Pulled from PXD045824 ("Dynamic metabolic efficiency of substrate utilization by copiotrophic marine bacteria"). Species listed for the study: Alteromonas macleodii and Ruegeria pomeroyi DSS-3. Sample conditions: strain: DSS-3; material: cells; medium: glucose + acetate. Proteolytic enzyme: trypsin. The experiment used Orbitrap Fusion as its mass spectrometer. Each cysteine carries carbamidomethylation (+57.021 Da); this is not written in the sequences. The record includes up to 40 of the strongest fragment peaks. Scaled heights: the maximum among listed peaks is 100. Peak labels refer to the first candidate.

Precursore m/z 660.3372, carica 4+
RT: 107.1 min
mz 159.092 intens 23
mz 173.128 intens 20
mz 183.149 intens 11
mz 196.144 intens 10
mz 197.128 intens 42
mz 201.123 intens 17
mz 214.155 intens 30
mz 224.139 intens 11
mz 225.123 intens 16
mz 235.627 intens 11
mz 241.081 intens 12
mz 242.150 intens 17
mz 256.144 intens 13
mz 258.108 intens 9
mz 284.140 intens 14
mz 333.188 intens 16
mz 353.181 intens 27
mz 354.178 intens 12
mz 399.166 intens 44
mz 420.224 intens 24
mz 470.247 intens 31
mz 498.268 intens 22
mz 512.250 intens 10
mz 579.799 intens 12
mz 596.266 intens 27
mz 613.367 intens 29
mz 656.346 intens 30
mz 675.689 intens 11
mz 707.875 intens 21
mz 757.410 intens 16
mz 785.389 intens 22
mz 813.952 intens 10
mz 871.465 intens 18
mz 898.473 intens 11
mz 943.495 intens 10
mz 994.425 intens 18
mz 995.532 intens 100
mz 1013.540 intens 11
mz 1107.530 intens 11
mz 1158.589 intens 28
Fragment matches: 333.188: y3 +TGR; 470.247: y4 +H; 235.627: y4^2+; 656.346: y6 +SV; 785.389: y7 +E; 898.473: y8 +L; 995.532: y9 +P; 498.268: y9^2+; 1158.589: y10 +Y; 579.799: y10^2+; 707.875: y13^2+ +GAK; 757.410: y14^2+ +V; 813.952: y15^2+ +L; 871.465: y16^2+ +D; 675.689: y18^3+ +PW; 242.150: b2 +QL; 224.139: b2-H2O; 225.123: b2-NH3; 353.181: b3-NH3; 596.266: b5-H2O; 994.425: b8-H2O; 214.155: a2; 256.144: internal-PW-CO; 258.108: internal-QE; 284.140: internal-PW; 399.166: internal-DPW; 420.224: internal-GAKY; 512.250: internal-PWDL; 159.092: W immonium
Likeliest peptide: QLQEDPWDLVGAKYPLESVHTGR (99%)
Molecular formula: C118H180N32O37
Calculated mass: 2637.3187 Da
Mass error: +0.4 ppm
Backbone bonds with an ion: 13 of 22
Protein: 30S ribosomal protein S1 (rpsA, Q5LVA0)
Protein positions: 265-287
Taxon: Ruegeria pomeroyi
Order not fixed by the main ion series: Q1-L2, Q3-D5, P6-W7, G11-K13, S18-V19, T21-R23